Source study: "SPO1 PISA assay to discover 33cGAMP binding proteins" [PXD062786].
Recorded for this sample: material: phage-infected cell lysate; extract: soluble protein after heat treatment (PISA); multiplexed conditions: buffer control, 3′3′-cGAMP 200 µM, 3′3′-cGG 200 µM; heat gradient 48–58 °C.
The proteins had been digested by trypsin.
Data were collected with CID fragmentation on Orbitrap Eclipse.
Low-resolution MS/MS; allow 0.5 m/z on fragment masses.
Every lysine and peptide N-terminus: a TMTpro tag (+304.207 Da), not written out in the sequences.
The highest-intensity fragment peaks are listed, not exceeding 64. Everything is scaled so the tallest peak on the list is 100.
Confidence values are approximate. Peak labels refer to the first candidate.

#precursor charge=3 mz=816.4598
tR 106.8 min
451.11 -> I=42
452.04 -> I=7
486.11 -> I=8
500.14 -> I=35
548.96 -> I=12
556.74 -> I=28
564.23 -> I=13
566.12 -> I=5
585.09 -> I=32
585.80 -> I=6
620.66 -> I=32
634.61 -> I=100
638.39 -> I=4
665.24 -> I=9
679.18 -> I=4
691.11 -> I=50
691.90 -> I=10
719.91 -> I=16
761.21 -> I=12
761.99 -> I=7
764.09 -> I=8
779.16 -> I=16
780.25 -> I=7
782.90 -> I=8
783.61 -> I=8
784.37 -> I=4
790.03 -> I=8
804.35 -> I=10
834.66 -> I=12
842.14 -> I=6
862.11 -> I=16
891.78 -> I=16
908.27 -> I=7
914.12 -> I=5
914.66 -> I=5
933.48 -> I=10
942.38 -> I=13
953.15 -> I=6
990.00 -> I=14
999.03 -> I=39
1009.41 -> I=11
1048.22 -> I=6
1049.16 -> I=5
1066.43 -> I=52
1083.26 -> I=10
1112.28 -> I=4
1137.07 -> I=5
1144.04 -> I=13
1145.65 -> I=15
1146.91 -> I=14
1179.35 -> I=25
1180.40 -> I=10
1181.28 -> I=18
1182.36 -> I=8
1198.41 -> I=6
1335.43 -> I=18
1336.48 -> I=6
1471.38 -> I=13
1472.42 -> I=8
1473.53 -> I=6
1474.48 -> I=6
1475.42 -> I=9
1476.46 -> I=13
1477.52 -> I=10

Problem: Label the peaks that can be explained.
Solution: 451.11 -> y1; 564.23 -> y2; 665.24 -> y3; 779.16 -> y4; 908.27 -> y5; 1009.41 -> y6; 1066.43 -> y7; 1179.35 -> y8; 1335.43 -> y10; 914.12 -> y14^2+; 862.11 -> b5; 500.14 -> b6^2+; 1112.28 -> b7; 556.74 -> b7^2+; 585.09 -> b8^2+; 634.61 -> b9^2+; 691.11 -> b10^2+; 719.91 -> b11^2+; 834.66 -> b13^2+; 891.78 -> b14^2+; 942.38 -> b15^2+; 1048.22 -> y7-H2O; 990.00 -> b16-H2O^2+; 761.21 -> y4-H2O or b12-H2O^2+; 999.03 -> b16^2+ or b6; 452.04 -> y1 isotope; 780.25 -> y4 isotope; 1049.16 -> y7-H2O isotope; 1180.40 -> y8 isotope; 1336.48 -> y10 isotope

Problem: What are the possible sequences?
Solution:
1. VTDNQHIGVIGTENTIK 99%

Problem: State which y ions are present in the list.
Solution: y1, y2, y3, y4, y5, y6, y7, y8, y10 and y14.

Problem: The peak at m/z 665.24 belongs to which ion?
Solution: Peak m/z 665.24 -> y3: the last 3 residues (TIK), charge 1+.